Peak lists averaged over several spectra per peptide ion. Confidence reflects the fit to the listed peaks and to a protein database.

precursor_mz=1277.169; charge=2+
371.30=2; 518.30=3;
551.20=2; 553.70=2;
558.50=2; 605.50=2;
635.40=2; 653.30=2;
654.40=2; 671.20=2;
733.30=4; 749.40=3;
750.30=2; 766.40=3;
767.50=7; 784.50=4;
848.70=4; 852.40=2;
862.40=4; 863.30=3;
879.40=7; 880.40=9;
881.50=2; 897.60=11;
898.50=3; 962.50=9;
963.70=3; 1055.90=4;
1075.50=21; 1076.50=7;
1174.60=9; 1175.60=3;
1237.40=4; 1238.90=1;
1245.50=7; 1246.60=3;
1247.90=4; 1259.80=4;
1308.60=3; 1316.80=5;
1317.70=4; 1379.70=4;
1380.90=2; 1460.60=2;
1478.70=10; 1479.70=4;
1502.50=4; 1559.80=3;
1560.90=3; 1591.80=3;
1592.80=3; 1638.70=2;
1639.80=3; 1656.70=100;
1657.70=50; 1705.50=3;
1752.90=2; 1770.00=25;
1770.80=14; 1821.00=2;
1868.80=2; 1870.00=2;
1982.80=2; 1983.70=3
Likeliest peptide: LITDQNVLPGGEAAVLNDQSFPVR
Match confidence: near certain, 99%
Modified residues: none
Formula: C112H181N31O37
Theoretical neutral mass: 2552.3235 Da
Share of listed intensity explained: 84%
Protein's organism: Schizosaccharomyces pombe
Fragment annotation: 371.30 is y3, 518.30 is y4, 733.30 is y6, 766.40 is b7-H2O, 767.50 is b7-NH3, 784.50 is b7, 879.40 is b8-H2O, 880.40 is b8-NH3, 881.50 is b8-NH3 iso1, 897.60 is b8, 898.50 is b8 iso1, 962.50 is y8, 1075.50 is y9, 1076.50 is y9 iso1, 1174.60 is y10, 1175.60 is y10 iso1, 1245.50 is y11, 1246.60 is y11 iso1, 1308.60 is b13, 1316.80 is y12, 1317.70 is y12 iso1, 1379.70 is b14, 1478.70 is b15, 1479.70 is b15 iso1, 1559.80 is y15, 1560.90 is y15 iso1, 1591.80 is b16, 1592.80 is b16 iso1, 1638.70 is y16-H2O, 1639.80 is y16-NH3, 1656.70 is y16, 1657.70 is y16 iso1, 1752.90 is y17-NH3, 1770.00 is y17, 1770.80 is y17 iso1, 1821.00 is b18, 1868.80 is y18, 1870.00 is y18 iso1

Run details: The material is from Schizosaccharomyces pombe. Fragmented using CID. Fragment tolerance: 0.5 m/z.